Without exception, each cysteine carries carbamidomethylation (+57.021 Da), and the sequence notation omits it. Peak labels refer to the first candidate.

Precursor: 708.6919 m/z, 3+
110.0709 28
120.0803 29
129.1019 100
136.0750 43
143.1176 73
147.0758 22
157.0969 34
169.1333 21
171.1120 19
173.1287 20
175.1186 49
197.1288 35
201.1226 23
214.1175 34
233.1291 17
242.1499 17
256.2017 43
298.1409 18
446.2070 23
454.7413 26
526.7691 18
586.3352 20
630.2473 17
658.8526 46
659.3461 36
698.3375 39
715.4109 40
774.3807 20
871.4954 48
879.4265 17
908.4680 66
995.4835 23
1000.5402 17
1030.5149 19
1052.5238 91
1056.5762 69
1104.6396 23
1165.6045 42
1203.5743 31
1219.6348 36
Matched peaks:
a2: 129.1019
y10: 1052.5238
internal IG-CO: 143.1176
y8: 908.4680
y1: 175.1186
y11: 1165.6045
y6: 698.3375
b2: 157.0969
b3: 214.1175
imm F: 120.0803
imm H: 110.0709
y8^2+: 454.7413
y9: 995.4835
internal IG: 171.1120
y10^2+: 526.7691
Match: GVGVDGFNGGVIGSPINQGSHR - 90%
Modified residues: none; Chemical formula: C90H142N30O30; Monoisotopic mass: 2123.0508 Da; Precursor mass error: +1.4 ppm; Matched intensity: 48%; Cleavages seen: 8 of 21; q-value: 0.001; Measured neutral mass: 2123.054 Da; Order taken from the database: G1-V2, V4-V11, P15-I16, N17-H21

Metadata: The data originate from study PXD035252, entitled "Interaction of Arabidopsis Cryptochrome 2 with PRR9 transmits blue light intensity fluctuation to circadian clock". Sampled organism(s): Arabidopsis thaliana. The study asks how blue light intensity reaches the Arabidopsis circadian clock, showing that CRY2 binds the clock protein PRR9 and limits its phosphorylation. Immunoprecipitation-mass spectrometry of PRR9-GFP from blue-light-exposed transgenic seedlings, in biological replicates, was used to map in vivo PRR9 phosphorylation sites. Sample conditions: genotype: PRR9:PRR9-GFP transgenic; material: seedlings; treatment: blue light 40 µmol m-2 s-1; time: 5 h blue light from ZT0 (ZT5); medium: MS medium with 3% sucrose; extract: GFP-Trap immunoprecipitation of PRR9-GFP, on-bead trypsin digest. Digested with trypsin. Measured on Orbitrap Fusion Lumos (HCD).